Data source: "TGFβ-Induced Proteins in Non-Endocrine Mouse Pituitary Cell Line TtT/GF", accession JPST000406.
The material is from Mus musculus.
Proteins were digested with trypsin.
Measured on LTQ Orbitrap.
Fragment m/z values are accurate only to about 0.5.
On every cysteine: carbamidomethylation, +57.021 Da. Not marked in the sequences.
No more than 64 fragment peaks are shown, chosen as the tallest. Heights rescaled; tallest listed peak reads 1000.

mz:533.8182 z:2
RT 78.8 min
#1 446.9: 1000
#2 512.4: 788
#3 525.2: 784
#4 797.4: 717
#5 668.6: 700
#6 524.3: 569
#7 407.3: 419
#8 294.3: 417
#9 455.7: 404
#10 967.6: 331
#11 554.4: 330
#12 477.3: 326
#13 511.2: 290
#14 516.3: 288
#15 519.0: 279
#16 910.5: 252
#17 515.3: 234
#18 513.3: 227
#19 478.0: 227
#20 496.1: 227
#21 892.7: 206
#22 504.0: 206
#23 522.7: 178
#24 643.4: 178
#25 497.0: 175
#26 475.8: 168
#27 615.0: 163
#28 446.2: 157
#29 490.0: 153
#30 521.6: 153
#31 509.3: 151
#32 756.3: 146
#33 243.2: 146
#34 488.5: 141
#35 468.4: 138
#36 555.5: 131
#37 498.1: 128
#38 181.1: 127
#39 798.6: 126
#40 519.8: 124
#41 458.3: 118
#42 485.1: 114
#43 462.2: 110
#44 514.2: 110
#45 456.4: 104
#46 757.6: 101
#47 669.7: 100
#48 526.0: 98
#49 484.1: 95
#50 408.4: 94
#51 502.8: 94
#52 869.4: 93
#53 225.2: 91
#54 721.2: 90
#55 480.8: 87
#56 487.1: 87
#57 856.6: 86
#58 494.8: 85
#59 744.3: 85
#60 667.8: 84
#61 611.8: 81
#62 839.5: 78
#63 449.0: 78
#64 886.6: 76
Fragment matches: 181.1 y1 | 294.3 y2 | 407.3 y3 | 554.4 y4 | 668.6 y5 | 797.4 y6 | 910.5 y7 | 455.7 y7²⁺ | 967.6 y8 | 886.6 b8 | 643.4 b6-NH3 | 525.2 prec-H2O²⁺ | 408.4 y3+i | 555.5 y4+i | 669.7 y5+i
What it could be:
1. VGLENFLLR[Label:13C(6)] - 99%
Chemical formula: C43[13C]6H81N13O13
Theoretical neutral mass: 1065.6278 Da
Precursor error: -5.6 ppm
Matched intensity: 36%
Bond coverage: 8 of 8
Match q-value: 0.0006
Order taken from the database: none